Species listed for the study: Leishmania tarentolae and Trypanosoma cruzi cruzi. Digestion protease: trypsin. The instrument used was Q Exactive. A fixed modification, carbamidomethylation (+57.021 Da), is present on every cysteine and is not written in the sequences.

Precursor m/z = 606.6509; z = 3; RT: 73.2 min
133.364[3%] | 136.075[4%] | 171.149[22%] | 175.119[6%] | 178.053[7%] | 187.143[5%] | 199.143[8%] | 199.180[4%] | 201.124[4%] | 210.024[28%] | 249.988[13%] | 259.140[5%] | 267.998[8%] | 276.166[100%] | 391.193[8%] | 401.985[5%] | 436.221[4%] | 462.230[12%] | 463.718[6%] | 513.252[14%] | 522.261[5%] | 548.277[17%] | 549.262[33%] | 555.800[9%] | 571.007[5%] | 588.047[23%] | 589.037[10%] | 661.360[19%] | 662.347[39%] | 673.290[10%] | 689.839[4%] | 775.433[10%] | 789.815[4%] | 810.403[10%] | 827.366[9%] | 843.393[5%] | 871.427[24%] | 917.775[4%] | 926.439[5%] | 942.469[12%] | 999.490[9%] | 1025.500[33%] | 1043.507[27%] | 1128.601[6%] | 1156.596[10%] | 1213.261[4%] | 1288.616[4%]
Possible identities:
1) VVGDRGTADATILSAN(deam)TR [firm, 99%]
Formula: C74H128N24O29; Calculated monoisotopic mass: 1816.9279 Da; Explained intensity: 64%; Bond coverage: 10 of 17
Assigned peaks:
175.119: y1 +R
276.166: y2 +T
391.193: y3 +N(deam)
462.230: y4 +A
549.262: y5 +S
662.347: y6 +L
775.433: y7 +I
810.403: y16^2
199.143: b2 +VV
871.427: b9
436.221: b9^2
942.469: b10 +A
1043.507: b11 +T
522.261: b11^2
1156.596: b12 +I
259.140: y2-17
1025.500: b11-18
513.252: b11-18^2
171.149: a2
1128.601: a12
201.124: internal LS